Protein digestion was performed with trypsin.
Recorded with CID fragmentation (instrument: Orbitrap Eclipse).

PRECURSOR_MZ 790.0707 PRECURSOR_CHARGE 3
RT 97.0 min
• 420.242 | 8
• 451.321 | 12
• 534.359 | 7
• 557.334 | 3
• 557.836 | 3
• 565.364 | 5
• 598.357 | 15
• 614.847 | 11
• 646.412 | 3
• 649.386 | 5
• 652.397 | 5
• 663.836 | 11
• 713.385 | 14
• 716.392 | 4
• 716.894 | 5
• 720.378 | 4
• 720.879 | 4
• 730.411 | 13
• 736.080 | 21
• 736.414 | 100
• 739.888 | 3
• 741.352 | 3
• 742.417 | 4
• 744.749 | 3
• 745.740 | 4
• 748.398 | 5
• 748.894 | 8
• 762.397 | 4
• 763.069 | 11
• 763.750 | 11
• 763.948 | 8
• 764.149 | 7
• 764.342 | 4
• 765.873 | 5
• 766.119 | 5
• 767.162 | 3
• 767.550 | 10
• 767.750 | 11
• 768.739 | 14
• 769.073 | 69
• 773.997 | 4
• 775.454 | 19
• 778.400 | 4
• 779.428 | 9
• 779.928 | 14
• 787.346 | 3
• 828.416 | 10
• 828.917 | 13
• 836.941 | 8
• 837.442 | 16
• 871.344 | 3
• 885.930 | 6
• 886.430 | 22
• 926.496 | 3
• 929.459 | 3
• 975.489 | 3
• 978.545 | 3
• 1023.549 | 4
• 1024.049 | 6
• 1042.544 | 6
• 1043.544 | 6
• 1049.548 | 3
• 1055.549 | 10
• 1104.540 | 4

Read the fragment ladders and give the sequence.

Precursor m/z 790.0707, charge 3+, neutral mass 2367.190 Da.

y-ion series, C-terminus onward, starting at 19.018 (water plus a proton):
y1 451.321: +432.303 = K(+304.21)
y2 598.357: +147.036 = M(+15.99)
y3 713.385: +115.028 = D
y4 828.416: +115.031 = D
y5 929.459: +101.043 = T
y6 1042.544: +113.085 = L/I
From the final y ion to the whole peptide (MH+): 1325.65 = a gap, not read here

The b series goes from the N-terminus, and its starting value is a proton (1.007):
b1 420.242: +419.235 = D with the terminal +304.21
b3 646.412: +226.170 = a mass that would fit L/I + L/I
b4 775.454: +129.042 = E

Across the two ladders, b 775.454 to the complement of y 1042.544: 551.21 = a gap, not read here

Result: (+304.21)-D[226.170 Da]E[551.21 Da]LTDDM(+15.99)K(+304.21), incomplete where a mass is shown. Any L could be I.

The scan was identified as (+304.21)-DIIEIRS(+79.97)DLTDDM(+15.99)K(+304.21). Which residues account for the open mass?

226.170 Da is II, whose residues add up to 226.168.
551.21 Da is IRS(+79.97)D, whose residues add up to 551.210.
Peptide mass: 2367.189 Da (calculated).

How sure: confident
Marked peaks: b1 420.242, y1 451.321, y2-CH4SO 534.359, b7-H3PO4(2+) 557.334, b7-H3PO4(2+)+i 557.836, y2 598.357, b8-H3PO4(2+) 614.847, b3 646.412, y3-CH4SO 649.386, b8(2+) 663.836, y3 713.385, b9(2+) 720.378, b9(2+)+i 720.879, y10-H3PO4(2+) 748.398, y10-H3PO4(2+)+i 748.894, b10-NH3(2+) 762.397, precursor-CH4SO(3+) 768.739, b4 775.454, b11-H3PO4(2+) 779.428, b11-H3PO4(2+)+i 779.928, y4 828.416, b12-H3PO4(2+) 836.941, b12-H3PO4(2+)+i 837.442, b12(2+) 885.930, y5 929.459, y6-CH4SO 978.545, y6 1042.544, y6+i 1043.544